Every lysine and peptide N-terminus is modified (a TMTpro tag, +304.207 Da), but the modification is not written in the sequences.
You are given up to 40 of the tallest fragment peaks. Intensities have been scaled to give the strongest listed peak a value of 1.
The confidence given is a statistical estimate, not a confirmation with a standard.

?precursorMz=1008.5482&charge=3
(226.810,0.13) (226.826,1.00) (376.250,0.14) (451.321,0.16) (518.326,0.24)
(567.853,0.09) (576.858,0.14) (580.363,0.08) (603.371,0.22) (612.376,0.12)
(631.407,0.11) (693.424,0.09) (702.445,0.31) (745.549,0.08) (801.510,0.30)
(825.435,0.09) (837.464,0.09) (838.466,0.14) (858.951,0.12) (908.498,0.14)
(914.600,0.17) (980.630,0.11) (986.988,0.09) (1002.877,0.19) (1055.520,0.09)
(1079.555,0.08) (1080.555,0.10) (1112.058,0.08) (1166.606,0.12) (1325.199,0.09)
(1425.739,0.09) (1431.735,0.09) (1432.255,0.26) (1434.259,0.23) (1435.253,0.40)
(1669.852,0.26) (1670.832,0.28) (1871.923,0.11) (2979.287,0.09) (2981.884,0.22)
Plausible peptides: {"AAAIAVIHTAMPAGDVWTIDQNK, carrying a sodium ion in place of a proton (+21.982 Da) at an undetermined site": "fairly confident, 90%"}
Species: Bdellovibrio bacteriovorus | Neutral mass: 3022.623 Da
Assignments: y1 at 451.32, y3 at 693.42, y12 at 1669.85, y14 at 1871.92, y15(2+) at 986.99, y16(2+) at 1055.52, y17(2+) at 1112.06, b1 at 376.25, b3 at 518.33, b4 at 631.41, b5 at 702.45, b6 at 801.51, b7 at 914.60, b9(2+) at 576.86, b10(2+) at 612.38, b15(2+) at 858.95, b16(2+) at 908.50, b9-H2O(2+) at 567.85, b10-H2O(2+) at 603.37, precursor-NH3(3+) at 1002.88

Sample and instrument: The digesting enzyme was trypsin. The mass spectrometer was Orbitrap Fusion Lumos.